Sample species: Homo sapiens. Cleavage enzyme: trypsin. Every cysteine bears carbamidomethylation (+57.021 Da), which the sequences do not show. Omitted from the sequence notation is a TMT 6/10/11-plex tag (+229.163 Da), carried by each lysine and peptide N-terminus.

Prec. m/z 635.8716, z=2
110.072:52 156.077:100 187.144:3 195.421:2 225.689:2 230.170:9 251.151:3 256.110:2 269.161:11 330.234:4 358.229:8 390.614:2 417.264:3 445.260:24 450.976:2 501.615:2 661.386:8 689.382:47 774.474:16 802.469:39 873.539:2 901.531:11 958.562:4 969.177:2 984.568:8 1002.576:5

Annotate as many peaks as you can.
- 110.072: immonium H
- 156.077: y1
- 230.170: intact tag
- 251.151: y2-H2O
- 269.161: y2
- 330.234: a1
- 358.229: b1
- 417.264: a2
- 445.260: b2
- 661.386: a4
- 689.382: b4
- 774.474: a5
- 802.469: b5
- 873.539: a6
- 901.531: b6
- 984.568: b7-H2O
- 1002.576: b7

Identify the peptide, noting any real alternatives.
QSPFLVTLH (prob. 99%)

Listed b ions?
b1, b2, b4, b5, b6 and b7.

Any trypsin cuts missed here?
No site was missed.